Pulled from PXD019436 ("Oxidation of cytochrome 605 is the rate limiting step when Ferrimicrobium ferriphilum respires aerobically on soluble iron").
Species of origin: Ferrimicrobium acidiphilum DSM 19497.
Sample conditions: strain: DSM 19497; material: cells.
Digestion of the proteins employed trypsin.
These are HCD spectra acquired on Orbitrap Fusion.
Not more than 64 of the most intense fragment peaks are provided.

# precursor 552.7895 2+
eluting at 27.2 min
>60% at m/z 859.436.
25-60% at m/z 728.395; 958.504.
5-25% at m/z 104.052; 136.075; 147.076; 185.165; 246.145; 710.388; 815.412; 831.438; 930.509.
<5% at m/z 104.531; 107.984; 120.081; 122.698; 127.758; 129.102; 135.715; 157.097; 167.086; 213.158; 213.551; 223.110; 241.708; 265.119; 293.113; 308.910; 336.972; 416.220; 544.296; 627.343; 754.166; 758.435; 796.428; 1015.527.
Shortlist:
#1 IRVEETMVGA: 99%
Monoisotopic mass: 1103.5645 Da; Matched intensity: 78%; Bonds covered: 5 of 9; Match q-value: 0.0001; Source protein: Succinate--CoA ligase [ADP-forming] subunit beta (sucC, A0A0D8FTE7); Position in protein: 361-370; Taxon: Ferrimicrobium acidiphilum; Precursor neutral mass: 1103.564 Da; Specificity: one end was not made by the enzyme; Residues the ladder does not order: I1-E5
Assignments: 147.076 (y2) | 246.145 (y3) | 627.343 (b5) | 728.395 (b6) | 859.436 (b7) | 958.504 (b8) | 1015.527 (b9) | 710.388 (b6-H2O) | 831.438 (a7) | 930.509 (a8) | 129.102 (int VG-CO) | 157.097 (int VG) | 104.052 (imm M)